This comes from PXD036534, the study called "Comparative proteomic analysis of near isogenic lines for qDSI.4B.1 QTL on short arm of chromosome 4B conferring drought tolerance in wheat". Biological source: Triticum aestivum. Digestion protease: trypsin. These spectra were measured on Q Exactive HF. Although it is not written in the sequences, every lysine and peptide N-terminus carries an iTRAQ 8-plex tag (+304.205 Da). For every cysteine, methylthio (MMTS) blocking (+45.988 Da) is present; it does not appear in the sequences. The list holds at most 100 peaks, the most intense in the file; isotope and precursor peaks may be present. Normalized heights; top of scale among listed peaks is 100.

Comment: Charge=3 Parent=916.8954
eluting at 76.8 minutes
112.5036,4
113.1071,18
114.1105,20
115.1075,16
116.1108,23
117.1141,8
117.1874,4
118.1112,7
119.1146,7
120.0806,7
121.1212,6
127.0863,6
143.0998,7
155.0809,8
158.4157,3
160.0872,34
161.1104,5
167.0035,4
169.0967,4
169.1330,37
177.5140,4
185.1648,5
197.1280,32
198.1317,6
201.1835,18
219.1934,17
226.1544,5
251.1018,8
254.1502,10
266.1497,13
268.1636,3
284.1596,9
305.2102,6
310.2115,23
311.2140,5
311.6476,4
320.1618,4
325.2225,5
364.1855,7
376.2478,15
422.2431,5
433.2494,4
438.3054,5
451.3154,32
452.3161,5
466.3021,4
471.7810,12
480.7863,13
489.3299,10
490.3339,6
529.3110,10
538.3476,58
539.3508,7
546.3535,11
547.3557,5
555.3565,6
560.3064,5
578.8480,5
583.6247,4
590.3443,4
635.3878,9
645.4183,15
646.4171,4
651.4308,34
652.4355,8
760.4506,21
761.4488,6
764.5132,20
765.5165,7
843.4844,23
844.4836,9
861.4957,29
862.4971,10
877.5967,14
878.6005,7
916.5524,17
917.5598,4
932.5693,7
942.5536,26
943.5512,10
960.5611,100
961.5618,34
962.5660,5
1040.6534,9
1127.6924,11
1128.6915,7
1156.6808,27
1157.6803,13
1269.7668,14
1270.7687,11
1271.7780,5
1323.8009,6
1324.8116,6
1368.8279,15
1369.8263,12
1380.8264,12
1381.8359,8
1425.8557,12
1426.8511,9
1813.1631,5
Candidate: ALGVDTVPVLVGPVSYLLLSK
Confidence: near certain, 99%
PTMs: only the fixed ones
Formula: C115[13C]14H218N28[15N]2O34
Matched intensity: 81%
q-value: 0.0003
Residues whose order the peaks leave open: P8-V9, P13-V14
Assigned peaks: [(960.56, "b7"), (538.35, "y2"), (169.13, "internal-VP-CO"), (651.43, "y3"), (961.56, "b7 isotope"), (451.32, "y1"), (197.13, "internal-VP"), (861.50, "b6"), (1156.68, "b9"), (942.55, "b7-H2O"), (843.48, "b6-H2O"), (310.21, "internal-PVL"), (116.11, "reporter"), (760.45, "b5"), (114.11, "reporter"), (764.51, "y4"), (113.11, "reporter"), (115.11, "reporter"), (1368.83, "b11"), (645.42, "b4"), (376.25, "b1"), (877.60, "y5"), (1269.77, "b10"), (1157.68, "b9 isotope"), (266.15, "internal-PVS-H2O"), (1369.83, "b11 isotope"), (1380.83, "y10"), (1425.86, "b12"), (546.35, "b3"), (1270.77, "b10 isotope"), (1127.69, "y7"), (862.50, "b6 isotope"), (489.33, "b2"), (943.55, "b7-H2O isotope"), (254.15, "internal-VGP"), (284.16, "internal-PVS"), (1426.85, "b12 isotope"), (1040.65, "y6"), (844.48, "b6-H2O isotope"), (251.10, "internal-SY"), (652.44, "y3 isotope"), (155.08, "internal-GP"), (117.11, "reporter"), (1381.84, "y10 isotope"), (118.11, "reporter"), (539.35, "y2 isotope"), (364.19, "internal-SYL"), (932.57, "a7"), (119.11, "reporter"), (1128.69, "a9"), (765.52, "y4 isotope"), (878.60, "y5 isotope"), (198.13, "internal-VP isotope"), (1323.80, "y9"), (121.12, "reporter"), (1324.81, "y9 isotope"), (305.21, "whole tag"), (761.45, "b5 isotope"), (127.09, "internal-GP-CO"), (490.33, "b2 isotope"), (962.57, "b7 2nd isotope"), (452.32, "y1 isotope"), (311.21, "internal-PVL isotope"), (560.31, "internal-PVSYL"), (547.36, "b3 isotope"), (1271.78, "b10 2nd isotope"), (466.30, "internal-PVLVG"), (646.42, "b4 isotope")]